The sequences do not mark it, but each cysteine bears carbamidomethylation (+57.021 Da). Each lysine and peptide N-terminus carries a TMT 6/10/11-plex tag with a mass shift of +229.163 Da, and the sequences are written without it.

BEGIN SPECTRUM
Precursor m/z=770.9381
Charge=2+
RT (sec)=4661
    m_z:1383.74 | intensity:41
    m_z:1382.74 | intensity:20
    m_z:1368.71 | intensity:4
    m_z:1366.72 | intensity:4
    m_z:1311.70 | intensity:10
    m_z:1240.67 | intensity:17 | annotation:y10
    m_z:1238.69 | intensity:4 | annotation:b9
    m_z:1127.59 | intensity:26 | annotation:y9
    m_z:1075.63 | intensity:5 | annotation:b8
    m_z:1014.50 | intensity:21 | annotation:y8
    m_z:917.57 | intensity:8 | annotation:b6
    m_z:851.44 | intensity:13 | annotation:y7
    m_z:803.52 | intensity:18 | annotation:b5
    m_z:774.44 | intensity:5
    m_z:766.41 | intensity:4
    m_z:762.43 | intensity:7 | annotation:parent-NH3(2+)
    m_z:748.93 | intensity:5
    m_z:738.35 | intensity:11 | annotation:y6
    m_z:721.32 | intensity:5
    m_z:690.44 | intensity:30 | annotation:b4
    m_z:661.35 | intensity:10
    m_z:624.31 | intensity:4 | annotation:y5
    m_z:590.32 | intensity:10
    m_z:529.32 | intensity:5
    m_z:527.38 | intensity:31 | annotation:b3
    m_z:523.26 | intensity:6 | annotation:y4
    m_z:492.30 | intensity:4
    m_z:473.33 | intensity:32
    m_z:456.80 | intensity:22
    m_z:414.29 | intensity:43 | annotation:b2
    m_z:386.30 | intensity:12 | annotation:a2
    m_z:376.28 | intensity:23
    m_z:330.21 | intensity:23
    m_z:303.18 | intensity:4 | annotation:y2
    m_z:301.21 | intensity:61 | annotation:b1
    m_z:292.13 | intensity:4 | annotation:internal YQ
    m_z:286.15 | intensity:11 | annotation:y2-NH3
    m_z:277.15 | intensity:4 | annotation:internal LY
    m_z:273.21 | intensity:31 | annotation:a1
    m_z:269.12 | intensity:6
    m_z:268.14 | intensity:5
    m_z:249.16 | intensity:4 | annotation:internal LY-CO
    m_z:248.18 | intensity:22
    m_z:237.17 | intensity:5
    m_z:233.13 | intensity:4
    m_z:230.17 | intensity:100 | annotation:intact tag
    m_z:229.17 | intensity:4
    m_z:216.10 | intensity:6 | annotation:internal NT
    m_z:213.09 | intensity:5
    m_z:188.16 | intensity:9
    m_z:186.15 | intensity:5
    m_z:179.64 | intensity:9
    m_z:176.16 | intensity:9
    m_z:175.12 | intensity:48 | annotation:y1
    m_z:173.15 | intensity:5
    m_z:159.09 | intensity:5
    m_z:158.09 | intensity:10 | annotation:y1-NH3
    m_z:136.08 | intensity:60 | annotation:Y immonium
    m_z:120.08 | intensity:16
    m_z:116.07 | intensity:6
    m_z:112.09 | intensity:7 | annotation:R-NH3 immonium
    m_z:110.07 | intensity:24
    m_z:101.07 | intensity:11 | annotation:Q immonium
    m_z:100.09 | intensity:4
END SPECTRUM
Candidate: AILYLNTGYQR (0.99)
Mods: only the fixed ones; Molecular formula: C68[13C]4H114N17[15N]O19; Precursor mass error: +0.3 ppm; Share of listed intensity explained: 62%; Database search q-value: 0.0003; Source protein: Alpha-2-macroglobulin (A2M, Q7SIH1); Location: 1041-1051; Measured neutral mass: 1539.862 Da

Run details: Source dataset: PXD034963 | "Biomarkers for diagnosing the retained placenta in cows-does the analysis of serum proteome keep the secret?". Material from Bos taurus was analysed. The sample: material: serum; time: 12-24 h after calving; mixed groups: retained placenta and physiologic puerperium samples plus pooled internal standard. Protein digestion was performed with trypsin. Mass spectrometer: Q Exactive.